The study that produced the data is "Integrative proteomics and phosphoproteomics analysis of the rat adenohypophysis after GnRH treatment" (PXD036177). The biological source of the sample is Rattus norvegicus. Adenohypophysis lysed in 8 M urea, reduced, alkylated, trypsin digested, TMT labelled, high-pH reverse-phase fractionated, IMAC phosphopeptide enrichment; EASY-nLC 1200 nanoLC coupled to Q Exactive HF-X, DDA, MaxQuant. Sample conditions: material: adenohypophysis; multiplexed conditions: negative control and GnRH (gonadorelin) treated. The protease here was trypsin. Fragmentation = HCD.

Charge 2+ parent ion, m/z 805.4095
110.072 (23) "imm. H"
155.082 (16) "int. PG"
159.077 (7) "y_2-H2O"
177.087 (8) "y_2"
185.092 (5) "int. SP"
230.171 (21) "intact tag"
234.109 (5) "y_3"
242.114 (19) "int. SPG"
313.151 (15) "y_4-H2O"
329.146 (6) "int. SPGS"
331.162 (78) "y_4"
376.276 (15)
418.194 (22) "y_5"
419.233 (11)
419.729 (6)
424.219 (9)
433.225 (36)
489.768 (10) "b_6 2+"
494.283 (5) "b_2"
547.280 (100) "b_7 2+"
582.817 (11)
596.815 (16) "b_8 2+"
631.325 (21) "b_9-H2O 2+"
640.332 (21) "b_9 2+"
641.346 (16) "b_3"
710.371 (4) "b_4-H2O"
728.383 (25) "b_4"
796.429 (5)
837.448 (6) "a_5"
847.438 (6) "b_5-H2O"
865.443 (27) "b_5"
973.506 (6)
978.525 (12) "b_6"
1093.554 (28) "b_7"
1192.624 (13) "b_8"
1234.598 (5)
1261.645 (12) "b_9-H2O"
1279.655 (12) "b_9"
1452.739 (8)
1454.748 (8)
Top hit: [+229.1629]-TYFSHIDVSPGSA - firm, 99%
Explained intensity: 82%
Bonds covered: 10 of 12
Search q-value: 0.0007
Precursor neutral mass: 1608.804 Da
Peptide ends: one end was not made by the enzyme
Stretches of unproven order: T1-Y2, S12-A13